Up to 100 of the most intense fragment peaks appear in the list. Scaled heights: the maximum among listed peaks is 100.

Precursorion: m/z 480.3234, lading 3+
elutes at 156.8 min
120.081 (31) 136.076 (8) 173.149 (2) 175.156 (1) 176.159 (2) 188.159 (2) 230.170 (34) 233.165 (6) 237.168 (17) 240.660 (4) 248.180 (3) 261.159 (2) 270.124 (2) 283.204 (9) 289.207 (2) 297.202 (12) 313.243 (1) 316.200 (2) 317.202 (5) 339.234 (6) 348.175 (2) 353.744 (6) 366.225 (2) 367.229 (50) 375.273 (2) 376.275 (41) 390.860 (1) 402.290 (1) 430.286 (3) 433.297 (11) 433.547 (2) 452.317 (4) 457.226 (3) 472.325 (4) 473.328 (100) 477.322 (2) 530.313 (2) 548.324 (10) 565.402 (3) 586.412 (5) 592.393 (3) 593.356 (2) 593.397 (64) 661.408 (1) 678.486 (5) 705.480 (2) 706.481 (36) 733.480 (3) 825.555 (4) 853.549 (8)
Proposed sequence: (+229.16)-HLIILPFK(+229.16) (50%); else (+229.16)-HLIILFPK(+229.16) (40%)
Measured neutral mass: 1437.948 Da
Peak identities for the leading candidate: 593.397 = b3; 367.229 = b1; 376.275 = y1; 706.481 = b4; 230.170 = whole tag; 120.081 = immonium F; 297.202 = b3++; 339.234 = a1; 353.744 = b4++; 678.486 = a4; 240.660 = b2++; 452.317 = a2; 733.480 = y4; 565.402 = a3

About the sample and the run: Sample from Homo sapiens. Experimental condition: material: lung tissue; clinical group: never-smoker lung adenocarcinoma without EGFR or ALK alteration; extract: tryptic peptides, high-pH reversed-phase fraction, global proteome; fraction: 14. Enzyme: trypsin. Precursors were fragmented using HCD; instrument: Q Exactive.